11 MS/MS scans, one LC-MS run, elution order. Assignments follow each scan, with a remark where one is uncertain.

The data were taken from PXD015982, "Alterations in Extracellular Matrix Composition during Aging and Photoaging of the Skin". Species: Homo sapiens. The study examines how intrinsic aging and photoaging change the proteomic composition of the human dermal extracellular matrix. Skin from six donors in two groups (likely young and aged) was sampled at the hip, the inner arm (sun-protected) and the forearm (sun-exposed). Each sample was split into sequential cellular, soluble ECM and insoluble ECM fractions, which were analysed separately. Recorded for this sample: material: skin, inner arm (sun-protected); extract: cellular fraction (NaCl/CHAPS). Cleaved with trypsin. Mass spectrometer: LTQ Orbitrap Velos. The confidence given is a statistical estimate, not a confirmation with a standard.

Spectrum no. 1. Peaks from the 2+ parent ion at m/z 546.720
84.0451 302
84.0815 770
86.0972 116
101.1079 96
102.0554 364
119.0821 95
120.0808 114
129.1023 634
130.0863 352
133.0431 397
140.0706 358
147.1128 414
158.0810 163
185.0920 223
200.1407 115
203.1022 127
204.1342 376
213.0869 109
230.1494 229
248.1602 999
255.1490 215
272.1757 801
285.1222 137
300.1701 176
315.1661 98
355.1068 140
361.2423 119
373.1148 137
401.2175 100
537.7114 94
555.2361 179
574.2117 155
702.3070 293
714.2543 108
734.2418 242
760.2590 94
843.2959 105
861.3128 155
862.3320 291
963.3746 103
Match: ETC(+57.02)FAEEGK plus a sodium ion in place of a proton (+21.982 Da), site not determined
Assignment confidence: 0.90
Taxon: Homo sapiens
Observed mass: 1091.425 Da
Peak assignments:
84.0451 302 imm(E-H2O)
84.0815 770 imm(K-NH3)
86.0972 116 none
101.1079 96 imm(K)
102.0554 364 a1
119.0821 95 none
120.0808 114 imm(F)
129.1023 634 y1-H2O
130.0863 352 y1-NH3
133.0431 397 imm(C(cam))
140.0706 358 none
147.1128 414 y1
158.0810 163 none
185.0920 223 none
200.1407 115 none
203.1022 127 a2
204.1342 376 y2
213.0869 109 b2-H2O
230.1494 229 none
248.1602 999 none
255.1490 215 none
272.1757 801 none
285.1222 137 none
300.1701 176 none
315.1661 98 y3-H2O
355.1068 140 none
361.2423 119 none
373.1148 137 b3-H2O
401.2175 100 none
537.7114 94 precursor-H2O^2
555.2361 179 y5
574.2117 155 none
702.3070 293 y6
714.2543 108 none
734.2418 242 none
760.2590 94 b6
843.2959 105 none
861.3128 155 none
862.3320 291 y7
963.3746 103 none

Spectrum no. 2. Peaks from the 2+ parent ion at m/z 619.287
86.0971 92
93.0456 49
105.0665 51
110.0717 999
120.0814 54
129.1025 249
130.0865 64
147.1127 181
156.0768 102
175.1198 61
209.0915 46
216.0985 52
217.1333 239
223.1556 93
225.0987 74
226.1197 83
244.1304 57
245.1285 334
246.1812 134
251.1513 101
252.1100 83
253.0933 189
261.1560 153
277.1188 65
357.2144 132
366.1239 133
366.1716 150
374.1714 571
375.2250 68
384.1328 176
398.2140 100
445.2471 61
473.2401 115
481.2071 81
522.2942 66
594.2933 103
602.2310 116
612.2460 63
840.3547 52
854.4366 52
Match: MDHLDIDHNK
Assignment confidence: 0.99
Modified residues: none
Matched intensity: 43%
Bonds covered: 5 of 9
Taxon: Homo sapiens
Observed mass: 1236.559 Da
Peak assignments:
86.0971 92 imm(L/I)
93.0456 49 none
105.0665 51 none
110.0717 999 imm(H)
120.0814 54 none
129.1025 249 y1-H2O
130.0865 64 y1-NH3
147.1127 181 y1
156.0768 102 none
175.1198 61 none
209.0915 46 none
216.0985 52 none
217.1333 239 none
223.1556 93 none
225.0987 74 none
226.1197 83 none
244.1304 57 y2-NH3
245.1285 334 none
246.1812 134 none
251.1513 101 none
252.1100 83 none
253.0933 189 none
261.1560 153 y2
277.1188 65 none
357.2144 132 none
366.1239 133 b3-H2O
366.1716 150 none
374.1714 571 none
375.2250 68 none
384.1328 176 b3
398.2140 100 y3
445.2471 61 none
473.2401 115 none
481.2071 81 int. DHLD
522.2942 66 none
594.2933 103 none
602.2310 116 none
612.2460 63 b5
840.3547 52 b7
854.4366 52 y7

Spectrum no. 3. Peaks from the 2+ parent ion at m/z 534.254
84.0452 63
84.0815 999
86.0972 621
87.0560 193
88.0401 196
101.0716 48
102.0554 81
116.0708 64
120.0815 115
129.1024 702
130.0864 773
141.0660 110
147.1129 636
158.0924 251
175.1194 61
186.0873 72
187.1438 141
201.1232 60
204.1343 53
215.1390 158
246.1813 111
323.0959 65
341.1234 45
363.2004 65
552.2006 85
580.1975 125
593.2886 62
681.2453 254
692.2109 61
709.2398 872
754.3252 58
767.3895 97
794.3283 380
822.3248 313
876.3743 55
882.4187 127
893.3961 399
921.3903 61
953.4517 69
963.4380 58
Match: NADQEELVK, carrying a sodium ion in place of a proton (+21.982 Da) at an undetermined site
Assignment confidence: 0.90
Taxon: Homo sapiens
Observed mass: 1066.493 Da
Peak assignments:
84.0452 63 imm(E-H2O)
84.0815 999 imm(K-NH3)
86.0972 621 imm(L/I)
87.0560 193 a1
88.0401 196 imm(D)
101.0716 48 imm(Q)
102.0554 81 imm(E)
116.0708 64 none
120.0815 115 none
129.1024 702 y1-H2O
130.0864 773 y1-NH3
141.0660 110 none
147.1129 636 y1
158.0924 251 a2
175.1194 61 none
186.0873 72 b2
187.1438 141 none
201.1232 60 none
204.1343 53 none
215.1390 158 none
246.1813 111 y2
323.0959 65 none
341.1234 45 none
363.2004 65 none
552.2006 85 none
580.1975 125 none
593.2886 62 none
681.2453 254 a6
692.2109 61 b6-NH3
709.2398 872 b6
754.3252 58 none
767.3895 97 y6
794.3283 380 a7
822.3248 313 b7
876.3743 55 none
882.4187 127 y7
893.3961 399 a8
921.3903 61 b8
953.4517 69 y8
963.4380 58 none

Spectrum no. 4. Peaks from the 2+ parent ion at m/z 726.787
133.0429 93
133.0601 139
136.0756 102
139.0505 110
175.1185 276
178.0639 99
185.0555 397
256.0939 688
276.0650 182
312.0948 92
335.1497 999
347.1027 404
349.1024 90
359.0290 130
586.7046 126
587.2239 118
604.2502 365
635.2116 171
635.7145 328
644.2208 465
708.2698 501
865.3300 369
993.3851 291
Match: DC(+57.02)AIQTC(+57.02)PGDC(+57.02)R
Assignment confidence: 0.99
Modified residues: carbamidomethylation on C2, carbamidomethylation on C7 and carbamidomethylation on C11
Matched intensity: 47%
Bonds covered: 7 of 11
Taxon: Homo sapiens
Observed mass: 1451.559 Da
Peak assignments:
133.0429 93 imm(C(cam))
133.0601 139 none
136.0756 102 none
139.0505 110 none
175.1185 276 y1
178.0639 99 none
185.0555 397 none
256.0939 688 none
276.0650 182 b2
312.0948 92 none
335.1497 999 y2
347.1027 404 b3
349.1024 90 none
359.0290 130 none
586.7046 126 none
587.2239 118 y5-NH3
604.2502 365 y5
635.2116 171 none
635.7145 328 none
644.2208 465 none
708.2698 501 none
865.3300 369 y7
993.3851 291 y8

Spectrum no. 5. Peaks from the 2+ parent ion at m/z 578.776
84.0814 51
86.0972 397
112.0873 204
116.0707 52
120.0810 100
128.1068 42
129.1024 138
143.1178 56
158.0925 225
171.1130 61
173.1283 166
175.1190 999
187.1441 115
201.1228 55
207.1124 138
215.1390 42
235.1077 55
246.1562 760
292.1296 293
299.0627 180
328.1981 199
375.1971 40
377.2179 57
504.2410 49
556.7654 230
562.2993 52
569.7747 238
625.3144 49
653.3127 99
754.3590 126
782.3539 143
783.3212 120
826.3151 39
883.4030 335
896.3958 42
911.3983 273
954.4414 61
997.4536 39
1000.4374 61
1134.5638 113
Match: VTLTSEEEAR with a sodium ion in place of a proton (+21.982 Da) (unlocalised)
Assignment confidence: 0.90
Taxon: Homo sapiens
Observed mass: 1155.537 Da
Peak assignments:
84.0814 51 none
86.0972 397 imm(L/I)
112.0873 204 imm(R-NH3)
116.0707 52 none
120.0810 100 none
128.1068 42 none
129.1024 138 none
143.1178 56 none
158.0925 225 y1-NH3
171.1130 61 none
173.1283 166 a2
175.1190 999 y1
187.1441 115 int. TL-CO
201.1228 55 b2
207.1124 138 none
215.1390 42 int. TL
235.1077 55 none
246.1562 760 y2
292.1296 293 none
299.0627 180 none
328.1981 199 none
375.1971 40 y3
377.2179 57 none
504.2410 49 y4
556.7654 230 none
562.2993 52 none
569.7747 238 precursor-H2O^2
625.3144 49 a6
653.3127 99 b6
754.3590 126 a7
782.3539 143 b7
783.3212 120 none
826.3151 39 y7-NH3
883.4030 335 a8
896.3958 42 none
911.3983 273 b8
954.4414 61 none
997.4536 39 none
1000.4374 61 none
1134.5638 113 none

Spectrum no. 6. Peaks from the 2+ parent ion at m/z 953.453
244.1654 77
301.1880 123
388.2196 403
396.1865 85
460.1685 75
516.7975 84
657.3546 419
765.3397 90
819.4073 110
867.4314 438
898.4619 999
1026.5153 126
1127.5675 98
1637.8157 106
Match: DGPP(+15.99)GPAGNTGAPGSP(+15.99)GVSGPK
Assignment confidence: 0.35
Observed mass: 1904.891 Da
Peak assignments:
244.1654 77 y2
301.1880 123 y3
388.2196 403 y4
396.1865 85 int. P(+15.99)GPAG
460.1685 75 none
516.7975 84 none
657.3546 419 y7
765.3397 90 none
819.4073 110 none
867.4314 438 y20^2
898.4619 999 y10
1026.5153 126 y12
1127.5675 98 y13
1637.8157 106 none

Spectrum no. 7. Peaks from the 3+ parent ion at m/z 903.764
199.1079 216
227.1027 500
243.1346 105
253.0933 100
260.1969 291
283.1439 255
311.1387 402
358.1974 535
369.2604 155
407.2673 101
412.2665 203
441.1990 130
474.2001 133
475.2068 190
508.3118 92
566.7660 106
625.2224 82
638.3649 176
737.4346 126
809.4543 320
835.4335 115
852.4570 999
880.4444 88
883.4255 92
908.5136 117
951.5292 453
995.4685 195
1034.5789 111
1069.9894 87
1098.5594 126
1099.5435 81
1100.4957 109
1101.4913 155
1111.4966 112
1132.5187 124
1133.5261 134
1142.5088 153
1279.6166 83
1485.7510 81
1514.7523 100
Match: (+43.01)-LVRPEVDVM(+15.99)C(+57.02)TAFHDNEETFLK
Assignment confidence: 0.85
Modified residues: carbamylation on the N-terminus, oxidation on M9 and carbamidomethylation on C10
Matched intensity: 58%
Bonds covered: 13 of 21
Taxon: Homo sapiens
Observed mass: 2708.270 Da
Peak assignments:
199.1079 216 int. PE-CO
227.1027 500 int. PE
243.1346 105 none
253.0933 100 int. HD
260.1969 291 y2
283.1439 255 none
311.1387 402 none
358.1974 535 none
369.2604 155 none
407.2673 101 y3
412.2665 203 b3
441.1990 130 int. PEVD
474.2001 133 none
475.2068 190 none
508.3118 92 y4
566.7660 106 y9^2
625.2224 82 none
638.3649 176 b5
737.4346 126 b6
809.4543 320 none
835.4335 115 b7-NH3
852.4570 999 b7
880.4444 88 y7
883.4255 92 none
908.5136 117 none
951.5292 453 b8
995.4685 195 y8
1034.5789 111 none
1069.9894 87 none
1098.5594 126 b9
1099.5435 81 none
1100.4957 109 none
1101.4913 155 b18^2
1111.4966 112 none
1132.5187 124 y9
1133.5261 134 y9 iso1
1142.5088 153 none
1279.6166 83 y10
1485.7510 81 none
1514.7523 100 none

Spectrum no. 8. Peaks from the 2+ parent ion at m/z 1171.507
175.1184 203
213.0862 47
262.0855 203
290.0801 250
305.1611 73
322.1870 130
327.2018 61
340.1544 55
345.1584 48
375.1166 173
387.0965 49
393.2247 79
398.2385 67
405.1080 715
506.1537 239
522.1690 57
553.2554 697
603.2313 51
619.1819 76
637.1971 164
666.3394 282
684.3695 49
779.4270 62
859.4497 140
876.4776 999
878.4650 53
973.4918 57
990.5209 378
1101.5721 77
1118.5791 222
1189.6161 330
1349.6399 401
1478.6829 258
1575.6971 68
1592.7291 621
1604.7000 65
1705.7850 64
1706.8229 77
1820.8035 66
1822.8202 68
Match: MTC(+57.02)EDINEC(+57.02)AQNPLLC(+57.02)AFR
Assignment confidence: 0.99
Modified residues: carbamidomethylation on C3, carbamidomethylation on C9 and carbamidomethylation on C16
Matched intensity: 90%
Bonds covered: 15 of 18
Taxon: Homo sapiens
Observed mass: 2340.999 Da
Peak assignments:
175.1184 203 y1
213.0862 47 none
262.0855 203 int. TC(+57.02)
290.0801 250 int. C(+57.02)E
305.1611 73 y2-NH3
322.1870 130 y2
327.2018 61 none
340.1544 55 none
345.1584 48 int. LC(+57.02)A
375.1166 173 b3-H2O
387.0965 49 int. C(+57.02)ED-H2O
393.2247 79 y3
398.2385 67 none
405.1080 715 int. C(+57.02)ED
506.1537 239 int. TC(+57.02)ED
522.1690 57 b4
553.2554 697 y4
603.2313 51 none
619.1819 76 b5-H2O
637.1971 164 b5
666.3394 282 y5
684.3695 49 none
779.4270 62 y6
859.4497 140 y7-NH3
876.4776 999 y7
878.4650 53 none
973.4918 57 y8-NH3
990.5209 378 y8
1101.5721 77 none
1118.5791 222 y9
1189.6161 330 y10
1349.6399 401 y11
1478.6829 258 y12
1575.6971 68 y13-NH3
1592.7291 621 y13
1604.7000 65 none
1705.7850 64 none
1706.8229 77 none
1820.8035 66 none
1822.8202 68 none

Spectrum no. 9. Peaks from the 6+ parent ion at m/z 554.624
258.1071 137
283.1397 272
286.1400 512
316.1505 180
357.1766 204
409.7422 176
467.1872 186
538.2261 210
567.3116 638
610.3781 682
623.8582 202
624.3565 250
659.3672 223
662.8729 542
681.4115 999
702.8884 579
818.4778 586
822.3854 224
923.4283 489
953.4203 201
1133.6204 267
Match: VADALTNAVAHVDDMPNALSALSDLHAHK(+57.02)LR
Assignment confidence: 0.30
Other contenders: VADALTNAVAHVDDMPNALSALSDLHAH(+57.02)KLR - 0.05
Positional isomers that this scan does not fully resolve.
Observed mass: 3321.700 Da
Peak assignments (best match):
258.1071 137 int. ADA
283.1397 272 int. PNA
286.1400 512 b3
316.1505 180 int. LSD
357.1766 204 b4
409.7422 176 y6^2
467.1872 186 int. HVDD
538.2261 210 none
567.3116 638 y9^2
610.3781 682 y4
623.8582 202 y10^2
624.3565 250 y10^2 iso1
659.3672 223 y11^2
662.8729 542 none
681.4115 999 y5
702.8884 579 y12^2
818.4778 586 y6
822.3854 224 none
923.4283 489 none
953.4203 201 none
1133.6204 267 y9

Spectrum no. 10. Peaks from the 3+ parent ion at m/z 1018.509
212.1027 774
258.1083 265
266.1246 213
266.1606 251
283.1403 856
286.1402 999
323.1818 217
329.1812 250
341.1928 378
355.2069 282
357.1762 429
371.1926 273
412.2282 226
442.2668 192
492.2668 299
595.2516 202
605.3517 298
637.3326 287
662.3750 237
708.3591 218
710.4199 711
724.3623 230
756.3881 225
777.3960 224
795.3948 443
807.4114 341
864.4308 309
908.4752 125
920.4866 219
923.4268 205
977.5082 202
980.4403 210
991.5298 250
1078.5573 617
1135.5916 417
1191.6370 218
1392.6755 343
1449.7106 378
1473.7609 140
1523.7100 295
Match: VADALTNAVAH(+57.02)VDDMPNALSALSDLHAHK
Assignment confidence: 0.25
Other contenders: VADALTNAVAHVDD(+57.02)MPNALSALSDLHAHK - 0.05; VADALTNAVAHVD(+57.02)DMPNALSALSDLHAHK - 0.05
Positional isomers that this scan does not fully resolve.
Observed mass: 3052.505 Da
Peak assignments (best match):
212.1027 774 none
258.1083 265 int. ADA
266.1246 213 none
266.1606 251 y2-H2O
283.1403 856 int. PNA
286.1402 999 b3
323.1818 217 none
329.1812 250 a4
341.1928 378 none
355.2069 282 y3
357.1762 429 b4
371.1926 273 int. ADAL
412.2282 226 none
442.2668 192 none
492.2668 299 y4
595.2516 202 none
605.3517 298 y5
637.3326 287 none
662.3750 237 none
708.3591 218 none
710.4199 711 none
724.3623 230 none
756.3881 225 b8
777.3960 224 none
795.3948 443 none
807.4114 341 y7
864.4308 309 none
908.4752 125 b10-H2O
920.4866 219 y8
923.4268 205 b18-NH3^2
977.5082 202 none
980.4403 210 none
991.5298 250 y9
1078.5573 617 y10
1135.5916 417 none
1191.6370 218 y11
1392.6755 343 none
1449.7106 378 b14
1473.7609 140 y14
1523.7100 295 none

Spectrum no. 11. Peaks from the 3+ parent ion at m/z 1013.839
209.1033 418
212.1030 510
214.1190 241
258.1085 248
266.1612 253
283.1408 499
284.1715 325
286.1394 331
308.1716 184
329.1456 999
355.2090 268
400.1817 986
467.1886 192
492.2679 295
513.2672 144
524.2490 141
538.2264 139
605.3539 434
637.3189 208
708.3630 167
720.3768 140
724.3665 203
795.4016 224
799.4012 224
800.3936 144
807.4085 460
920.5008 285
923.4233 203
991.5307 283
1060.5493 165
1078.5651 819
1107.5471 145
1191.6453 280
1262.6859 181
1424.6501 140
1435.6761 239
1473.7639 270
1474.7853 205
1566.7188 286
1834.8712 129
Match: (+43.01)-VADALTNAVAHVDDMPNALSALSDLHAHK
Assignment confidence: 0.85
Modified residues: carbamylation on the N-terminus
Matched intensity: 81%
Bonds covered: 19 of 28
Taxon: Homo sapiens
Observed mass: 3038.495 Da
Peak assignments:
209.1033 418 int. AH
212.1030 510 int. PN
214.1190 241 b2
258.1085 248 int. ADA
266.1612 253 y2-H2O
283.1408 499 int. PNA
284.1715 325 y2
286.1394 331 none
308.1716 184 int. VAH
329.1456 999 b3
355.2090 268 y3
400.1817 986 b4
467.1886 192 int. HVDD
492.2679 295 y4
513.2672 144 b5
524.2490 141 none
538.2264 139 none
605.3539 434 y5
637.3189 208 none
708.3630 167 none
720.3768 140 y6
724.3665 203 none
795.4016 224 none
799.4012 224 b8
800.3936 144 none
807.4085 460 y7
920.5008 285 y8
923.4233 203 none
991.5307 283 y9
1060.5493 165 y10-H2O
1078.5651 819 y10
1107.5471 145 none
1191.6453 280 y11
1262.6859 181 y12
1424.6501 140 none
1435.6761 239 b14
1473.7639 270 y14
1474.7853 205 none
1566.7188 286 b15
1834.8712 129 y17